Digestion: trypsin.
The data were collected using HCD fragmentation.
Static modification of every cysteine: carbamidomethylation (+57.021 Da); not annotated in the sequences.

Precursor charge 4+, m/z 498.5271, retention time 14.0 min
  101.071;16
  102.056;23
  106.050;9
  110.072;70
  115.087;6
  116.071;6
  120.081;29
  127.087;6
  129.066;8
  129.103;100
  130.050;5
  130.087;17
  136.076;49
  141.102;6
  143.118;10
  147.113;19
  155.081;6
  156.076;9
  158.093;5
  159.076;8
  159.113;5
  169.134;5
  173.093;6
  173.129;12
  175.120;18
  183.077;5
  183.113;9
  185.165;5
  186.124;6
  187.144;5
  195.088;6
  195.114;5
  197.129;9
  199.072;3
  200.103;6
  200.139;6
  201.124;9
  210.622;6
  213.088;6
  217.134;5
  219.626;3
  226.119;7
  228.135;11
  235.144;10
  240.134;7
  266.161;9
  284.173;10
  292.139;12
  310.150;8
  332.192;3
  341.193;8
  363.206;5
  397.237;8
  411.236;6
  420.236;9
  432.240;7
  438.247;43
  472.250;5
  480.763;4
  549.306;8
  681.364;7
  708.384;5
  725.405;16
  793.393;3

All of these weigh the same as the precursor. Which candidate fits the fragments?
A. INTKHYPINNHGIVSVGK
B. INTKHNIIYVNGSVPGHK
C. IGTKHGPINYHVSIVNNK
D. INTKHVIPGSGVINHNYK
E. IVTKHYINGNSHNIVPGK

B
Match counts for b and y ions: 3 for A, 10 for B, 1 for C, 2 for D and 1 for E.

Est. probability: 99%
Annotation: 147.113 y1 +K | 284.173 y2 +H | 341.193 y3 +G | 438.247 y4 +P | 219.626 y4(2+) | 681.364 y7 +GSV | 228.135 b2 +IN | 708.384 b6 | 411.236 b7(2+) +I | 549.306 b9(2+) +IY | 129.103 y1-H2O | 130.087 y1-NH3 | 266.161 y2-H2O | 420.236 y4-H2O | 200.139 a2 | 292.139 internal PGH | 110.072 imm(H) | 136.076 imm(Y)